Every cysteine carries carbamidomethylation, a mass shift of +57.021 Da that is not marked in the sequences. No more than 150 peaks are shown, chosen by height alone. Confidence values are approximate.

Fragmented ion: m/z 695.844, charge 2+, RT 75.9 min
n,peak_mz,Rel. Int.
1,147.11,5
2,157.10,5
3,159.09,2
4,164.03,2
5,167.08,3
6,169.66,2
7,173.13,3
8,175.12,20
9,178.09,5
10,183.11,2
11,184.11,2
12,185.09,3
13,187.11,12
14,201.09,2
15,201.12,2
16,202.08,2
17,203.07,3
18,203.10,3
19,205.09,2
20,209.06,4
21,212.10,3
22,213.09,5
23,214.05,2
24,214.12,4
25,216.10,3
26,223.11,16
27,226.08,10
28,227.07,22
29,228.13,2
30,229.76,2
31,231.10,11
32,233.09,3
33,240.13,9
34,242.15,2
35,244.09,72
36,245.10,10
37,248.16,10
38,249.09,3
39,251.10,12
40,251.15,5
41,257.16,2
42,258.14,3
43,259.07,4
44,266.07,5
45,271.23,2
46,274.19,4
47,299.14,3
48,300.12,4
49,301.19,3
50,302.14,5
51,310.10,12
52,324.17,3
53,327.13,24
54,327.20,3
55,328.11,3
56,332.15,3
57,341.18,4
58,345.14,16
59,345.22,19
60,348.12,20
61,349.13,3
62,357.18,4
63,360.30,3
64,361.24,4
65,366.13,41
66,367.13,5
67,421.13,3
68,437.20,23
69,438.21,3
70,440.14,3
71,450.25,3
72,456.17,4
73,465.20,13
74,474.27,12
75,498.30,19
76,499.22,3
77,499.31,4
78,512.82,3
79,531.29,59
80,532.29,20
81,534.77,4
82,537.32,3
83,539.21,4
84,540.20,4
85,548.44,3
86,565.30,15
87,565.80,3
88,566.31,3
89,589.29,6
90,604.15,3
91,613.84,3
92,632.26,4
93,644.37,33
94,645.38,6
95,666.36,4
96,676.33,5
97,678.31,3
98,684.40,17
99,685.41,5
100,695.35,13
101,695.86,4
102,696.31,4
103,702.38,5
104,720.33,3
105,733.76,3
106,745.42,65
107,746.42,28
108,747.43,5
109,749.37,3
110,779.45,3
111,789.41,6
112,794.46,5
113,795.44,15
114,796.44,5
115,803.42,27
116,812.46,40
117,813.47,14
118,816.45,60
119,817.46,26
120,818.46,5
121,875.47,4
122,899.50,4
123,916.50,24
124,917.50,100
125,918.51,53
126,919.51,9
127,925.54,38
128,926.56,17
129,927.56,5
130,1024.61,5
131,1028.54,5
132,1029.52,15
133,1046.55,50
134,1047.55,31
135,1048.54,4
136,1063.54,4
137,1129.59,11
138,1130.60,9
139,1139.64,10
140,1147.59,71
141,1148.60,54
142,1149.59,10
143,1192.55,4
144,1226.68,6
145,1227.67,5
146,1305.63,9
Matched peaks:
y1 +R 175.12
y2 +V 274.19
y3 +A 345.22
y4 +E 474.27
y5 +G 531.29
y6 +L 644.37
y7 +T 745.42
y8 +A 816.45
y9 +T 917.50
y10 +E 1046.55
y11 +T 1147.59
b2 +DQ 244.09
b3 +T 345.14
y2-NH3 257.16
y9-H2O 899.50
y9-H2O++ 450.25
y10-H2O 1028.54
y10-NH3 1029.52
y11-H2O 1129.59
b2-H2O 226.08
b2-NH3 227.07
b3-H2O 327.13
b3-NH3 328.11
b4-H2O 456.17
a2 216.10
internal-EA 201.09
internal-TE-CO 203.10
internal-TE-H2O 213.09
internal-TE 231.10
internal-ETA 302.14
internal-TET 332.15
b2 13C 245.10
y5 13C 532.29
y6 13C 645.38
y7 13C 746.42
y8 13C 817.46
y8 13C2 818.46
y9 13C 918.51
y9 13C2 919.51
y10 13C 1047.55
y11-H2O 13C 1130.60
y11 13C 1148.60
y11 13C2 1149.59
Peptide: DQTETATLGEAVR (very strong)
Mods: none
Molecular formula: C56H95N17O24
Calculated monoisotopic mass: 1389.6736 Da
Matched intensity: 58%
Cleavages seen: 11 of 12
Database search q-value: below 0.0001
Taxon: Bdellovibrio bacteriovorus
Observed mass: 1389.673 Da
Order not fixed by the main ion series: D1-Q2

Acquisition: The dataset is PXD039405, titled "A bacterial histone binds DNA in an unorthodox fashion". Sample conditions: organism: Bdellovibrio bacteriovorus; material: cells; extract: whole cell extract; method: Q Exactive, HCD, 120 min gradient. The proteins had been digested by trypsin. Fragmentation | HCD.